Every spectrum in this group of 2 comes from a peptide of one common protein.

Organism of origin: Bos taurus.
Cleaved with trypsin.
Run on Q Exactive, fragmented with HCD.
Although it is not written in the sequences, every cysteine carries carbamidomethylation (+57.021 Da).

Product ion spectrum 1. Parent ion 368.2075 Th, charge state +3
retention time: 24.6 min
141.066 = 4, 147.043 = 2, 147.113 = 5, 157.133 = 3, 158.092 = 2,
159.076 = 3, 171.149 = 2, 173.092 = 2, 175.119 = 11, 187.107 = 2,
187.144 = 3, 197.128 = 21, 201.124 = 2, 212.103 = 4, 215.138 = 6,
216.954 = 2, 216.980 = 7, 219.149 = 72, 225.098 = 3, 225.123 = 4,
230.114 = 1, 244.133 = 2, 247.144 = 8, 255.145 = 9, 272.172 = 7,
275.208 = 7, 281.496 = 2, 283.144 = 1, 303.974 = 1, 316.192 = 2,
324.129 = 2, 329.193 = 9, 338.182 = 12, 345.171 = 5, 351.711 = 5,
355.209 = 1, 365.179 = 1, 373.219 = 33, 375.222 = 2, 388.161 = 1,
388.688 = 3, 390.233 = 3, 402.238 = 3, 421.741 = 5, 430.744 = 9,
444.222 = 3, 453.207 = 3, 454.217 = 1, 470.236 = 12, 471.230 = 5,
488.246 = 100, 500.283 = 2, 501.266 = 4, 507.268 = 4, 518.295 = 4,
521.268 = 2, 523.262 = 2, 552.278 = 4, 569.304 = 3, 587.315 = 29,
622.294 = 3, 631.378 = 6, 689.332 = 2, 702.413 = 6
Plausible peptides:
1) ELGTALQDKK - near certain, 99%
Fragment annotation: y1 at 147.113, y3-17^2 at 187.107, a2 at 215.138, b2-18 at 225.123, y2 at 275.208, y5^2 at 316.192, y6^2 at 351.711, y3 at 390.233, y7^2 at 402.238, y8-18^2 at 421.741, y8^2 at 430.744, b9-17^2 at 470.236, y4-18 at 500.283, y4-17 at 501.266, y4 at 518.295, y5 at 631.378, y6 at 702.413

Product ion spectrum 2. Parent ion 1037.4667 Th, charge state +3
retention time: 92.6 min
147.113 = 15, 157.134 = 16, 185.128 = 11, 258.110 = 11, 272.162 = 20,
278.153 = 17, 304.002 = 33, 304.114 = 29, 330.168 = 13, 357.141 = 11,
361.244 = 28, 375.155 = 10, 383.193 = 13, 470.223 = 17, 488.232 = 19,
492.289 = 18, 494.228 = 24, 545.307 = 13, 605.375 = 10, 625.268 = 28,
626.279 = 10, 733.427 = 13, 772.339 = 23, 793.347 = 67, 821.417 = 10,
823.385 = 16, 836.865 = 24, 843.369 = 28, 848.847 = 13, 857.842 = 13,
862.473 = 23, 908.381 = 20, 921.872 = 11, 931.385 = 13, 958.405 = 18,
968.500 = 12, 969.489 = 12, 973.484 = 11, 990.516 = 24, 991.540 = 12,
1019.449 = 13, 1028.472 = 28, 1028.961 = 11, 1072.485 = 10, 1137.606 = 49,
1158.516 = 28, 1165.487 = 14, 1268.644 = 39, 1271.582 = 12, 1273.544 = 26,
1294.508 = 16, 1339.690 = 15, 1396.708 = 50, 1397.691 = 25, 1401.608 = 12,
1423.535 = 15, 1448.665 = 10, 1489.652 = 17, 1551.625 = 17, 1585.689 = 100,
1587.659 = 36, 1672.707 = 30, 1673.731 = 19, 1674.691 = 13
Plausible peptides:
1) ERYEDSQQEEEQYGAMFQEQLMTLK - near certain, 99%
Fragment annotation: y1 at 147.113, y3 at 361.244, y4 at 492.289, y5 at 605.375, y6 at 733.427, b13-18^2 at 848.847, b13^2 at 857.842, y7 at 862.473, b7 at 908.381, b15^2 at 921.872, y8-17 at 973.484, y8 at 990.516, y17-18^2 at 1028.961, y9 at 1137.606, b9 at 1165.487, y10 at 1268.644, b10 at 1294.508, y11 at 1339.690, y12 at 1396.708, b11 at 1423.535, b12 at 1551.625
Probable second peptide in the scan: ALSESPSQDSLDAFMSEMK/2 at m/z 1036.96, with b2 at 185.128, b3 at 272.162, y2 at 278.153, y4 at 494.228, y5 at 625.268, y6 at 772.339, y8 at 958.405, y10 at 1158.516, y11 at 1273.544, y12 at 1401.608, b14 at 1448.665, y14 at 1585.689

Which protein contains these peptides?
Nuclear mitotic apparatus protein 1 (NUMA1, A0ABI0P0E9).